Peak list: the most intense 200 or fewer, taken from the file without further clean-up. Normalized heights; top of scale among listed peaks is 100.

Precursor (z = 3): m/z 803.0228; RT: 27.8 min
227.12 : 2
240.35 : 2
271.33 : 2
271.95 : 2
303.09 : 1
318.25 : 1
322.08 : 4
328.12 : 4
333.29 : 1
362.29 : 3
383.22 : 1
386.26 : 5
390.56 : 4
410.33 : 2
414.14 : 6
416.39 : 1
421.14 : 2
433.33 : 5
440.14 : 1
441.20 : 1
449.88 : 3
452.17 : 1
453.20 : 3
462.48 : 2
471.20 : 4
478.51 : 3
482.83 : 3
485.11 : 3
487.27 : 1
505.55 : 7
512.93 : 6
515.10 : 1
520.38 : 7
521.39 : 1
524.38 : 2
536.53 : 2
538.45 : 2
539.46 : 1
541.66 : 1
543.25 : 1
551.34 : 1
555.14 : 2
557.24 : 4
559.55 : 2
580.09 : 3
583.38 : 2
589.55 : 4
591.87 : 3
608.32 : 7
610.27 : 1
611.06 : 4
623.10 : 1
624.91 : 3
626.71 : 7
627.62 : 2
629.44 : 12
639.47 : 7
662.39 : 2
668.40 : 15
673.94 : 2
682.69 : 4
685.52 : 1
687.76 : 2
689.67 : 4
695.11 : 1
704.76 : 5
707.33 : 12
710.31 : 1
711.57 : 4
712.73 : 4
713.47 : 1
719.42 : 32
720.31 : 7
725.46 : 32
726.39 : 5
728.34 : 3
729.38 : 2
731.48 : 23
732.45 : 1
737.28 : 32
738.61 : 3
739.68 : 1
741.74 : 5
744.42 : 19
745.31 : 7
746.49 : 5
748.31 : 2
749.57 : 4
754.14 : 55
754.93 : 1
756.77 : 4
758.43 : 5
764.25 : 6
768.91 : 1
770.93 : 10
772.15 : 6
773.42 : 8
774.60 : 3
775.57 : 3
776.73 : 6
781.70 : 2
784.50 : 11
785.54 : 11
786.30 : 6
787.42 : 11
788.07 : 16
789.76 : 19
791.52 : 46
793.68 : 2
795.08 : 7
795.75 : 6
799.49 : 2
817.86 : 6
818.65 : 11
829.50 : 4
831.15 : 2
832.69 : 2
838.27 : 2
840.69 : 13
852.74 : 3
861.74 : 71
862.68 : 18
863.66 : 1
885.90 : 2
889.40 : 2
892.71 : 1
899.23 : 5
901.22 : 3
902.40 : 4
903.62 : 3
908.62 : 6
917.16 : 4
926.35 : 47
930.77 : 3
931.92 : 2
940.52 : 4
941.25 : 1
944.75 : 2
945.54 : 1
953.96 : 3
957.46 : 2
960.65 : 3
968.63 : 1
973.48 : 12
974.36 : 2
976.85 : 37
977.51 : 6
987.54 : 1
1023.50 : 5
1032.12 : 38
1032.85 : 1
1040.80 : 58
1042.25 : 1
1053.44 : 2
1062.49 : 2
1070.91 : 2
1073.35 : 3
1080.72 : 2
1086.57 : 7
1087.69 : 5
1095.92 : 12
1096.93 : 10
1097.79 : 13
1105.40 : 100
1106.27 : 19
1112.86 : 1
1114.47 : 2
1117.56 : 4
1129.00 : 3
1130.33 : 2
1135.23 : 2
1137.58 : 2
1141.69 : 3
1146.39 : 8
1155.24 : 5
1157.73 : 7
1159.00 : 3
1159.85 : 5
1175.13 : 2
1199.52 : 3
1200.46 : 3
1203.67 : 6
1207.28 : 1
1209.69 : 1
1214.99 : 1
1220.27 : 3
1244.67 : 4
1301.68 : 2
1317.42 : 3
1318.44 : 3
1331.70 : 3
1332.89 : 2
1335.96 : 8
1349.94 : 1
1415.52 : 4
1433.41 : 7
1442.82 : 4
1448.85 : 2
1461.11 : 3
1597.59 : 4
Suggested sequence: VVEQTESGAGDGSSEGNRVDEER (prob. 99%)
PTMs: none
Formula: C93H151N31O44
Calculated mass: 2406.0531 Da
Bonds covered: 11 of 22
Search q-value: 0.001
Source protein: Pre-mRNA-processing factor 19 (30J2.70, Q585U7)
Protein's organism: Trypanosoma brucei
Measured neutral mass: 2406.047 Da
Peak annotations:
m/z 328.12: b3
m/z 433.33: y3
m/z 725.46: y13^2
m/z 737.28: y21^3 or b16-H2O^2
m/z 754.14: y14^2
m/z 773.42: b7
m/z 774.60: b7 iso1
m/z 789.76: y15^2
m/z 861.74: y17^2
m/z 926.35: y18^2
m/z 976.85: y19^2
m/z 1040.80: y20^2
m/z 1073.35: b11
m/z 1095.92: y21-H2O^2
m/z 1105.40: y21^2

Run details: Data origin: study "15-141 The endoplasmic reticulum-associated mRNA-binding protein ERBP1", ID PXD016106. Sample organism: Trypanosoma brucei. Sample conditions: material: bloodstream-form cells, affinity-purified protein complexes; extract: tandem affinity purification eluate. Digestion: trypsin. MS instrument: LTQ Orbitrap | fragmentation: CID. Fragment m/z values are accurate only to about 0.5.